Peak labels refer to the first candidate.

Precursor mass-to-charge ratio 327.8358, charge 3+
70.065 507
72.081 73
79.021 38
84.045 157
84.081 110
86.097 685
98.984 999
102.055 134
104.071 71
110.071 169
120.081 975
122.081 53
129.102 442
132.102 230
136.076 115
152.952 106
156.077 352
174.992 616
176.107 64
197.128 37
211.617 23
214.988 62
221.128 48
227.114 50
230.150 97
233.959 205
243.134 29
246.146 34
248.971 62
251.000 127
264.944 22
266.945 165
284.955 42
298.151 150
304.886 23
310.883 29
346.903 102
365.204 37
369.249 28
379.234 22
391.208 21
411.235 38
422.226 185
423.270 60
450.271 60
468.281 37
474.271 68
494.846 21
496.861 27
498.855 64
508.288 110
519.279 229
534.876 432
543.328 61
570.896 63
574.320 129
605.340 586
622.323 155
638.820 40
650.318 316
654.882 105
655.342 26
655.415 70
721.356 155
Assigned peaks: {"132.102": "y1 +L", "365.204": "b3 +RAH", "422.226": "b4 +G", "211.617": "b4^2+", "519.279": "b5 +P", "650.318": "b6 +M", "721.356": "b7 +A", "243.134": "y2-18", "622.323": "a6", "70.065": "imm P", "84.045": "imm E-18", "86.097": "imm L/I", "102.055": "imm E", "110.071": "imm H"}
First choice: RAHGPMAEL [99%]
PTMs: none; Formula: C41H68N14O12S; Precursor mass error: -0.6 ppm; Matched intensity: 29%; Backbone bonds with an ion: 6 of 8; Protein match: Zinc finger protein 671 (ZNF671, Q8TAW3); Position in protein: 33-41; Observed mass: 980.486 Da; Order not fixed by the main ion series: R1-H3
Apparently also in the isolation window: FTKPPIAAH [z=3] - y1 156.077, y2 227.114, y3 298.151, y4 411.235, b4 474.271, y5 508.288, y6 605.340

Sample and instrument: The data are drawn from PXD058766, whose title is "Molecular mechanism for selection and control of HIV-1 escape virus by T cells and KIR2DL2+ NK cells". Species in the dataset: Homo sapiens and Human immunodeficiency virus 1. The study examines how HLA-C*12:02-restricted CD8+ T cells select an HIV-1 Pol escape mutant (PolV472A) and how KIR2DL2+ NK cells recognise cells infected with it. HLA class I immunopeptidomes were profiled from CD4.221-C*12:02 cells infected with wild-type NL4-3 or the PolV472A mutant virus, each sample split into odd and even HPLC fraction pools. Experimental condition: strain: CD4.221-C*12:02; material: B lymphoblastoid cells; treatment: HIV-1 NL4-3 PolV472A infection; genotype: virus Pol V472A mutant; time: 3 days post infection; extract: HLA class I peptides (W6/32 immunoprecipitation); fraction: odd fraction pool. The workflow contained no protease digestion step. MS instrument: Q Exactive HF.